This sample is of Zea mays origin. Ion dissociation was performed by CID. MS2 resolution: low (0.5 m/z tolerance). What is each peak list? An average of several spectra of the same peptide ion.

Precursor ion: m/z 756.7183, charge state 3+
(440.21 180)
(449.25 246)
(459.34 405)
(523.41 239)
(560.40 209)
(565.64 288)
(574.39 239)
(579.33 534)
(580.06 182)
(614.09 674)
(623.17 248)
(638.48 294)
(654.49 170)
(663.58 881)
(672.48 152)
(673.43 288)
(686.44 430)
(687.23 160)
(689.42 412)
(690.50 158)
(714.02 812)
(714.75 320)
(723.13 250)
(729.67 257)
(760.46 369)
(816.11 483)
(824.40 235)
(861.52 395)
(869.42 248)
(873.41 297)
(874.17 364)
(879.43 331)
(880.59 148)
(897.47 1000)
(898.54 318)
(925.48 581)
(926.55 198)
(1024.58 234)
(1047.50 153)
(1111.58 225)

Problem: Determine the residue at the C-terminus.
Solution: It is lysine (K).

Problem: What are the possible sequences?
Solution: [+229.1629]-AVC[+57.0215]LSHPYSVTADDM[+15.9949]K[+229.1629] (prob. 99%)

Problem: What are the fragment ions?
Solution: 449.25: b6²⁺ | 523.41: y2 | 560.40: b3 | 579.33: b8²⁺ | 614.09: b9-H2O²⁺ | 623.17: b9²⁺ | 663.58: b10-H2O²⁺ | 672.48: b10²⁺ | 673.43: b4 | 686.44: y10²⁺ | 714.02: b11-H2O²⁺ | 723.13: b11²⁺ | 760.46: b5 | 816.11: b13²⁺ | 824.40: y5 | 873.41: b14²⁺ | 897.47: b6 | 898.54: b6+i | 925.48: y6 | 926.55: y6+i | 1024.58: y7 | 1111.58: y8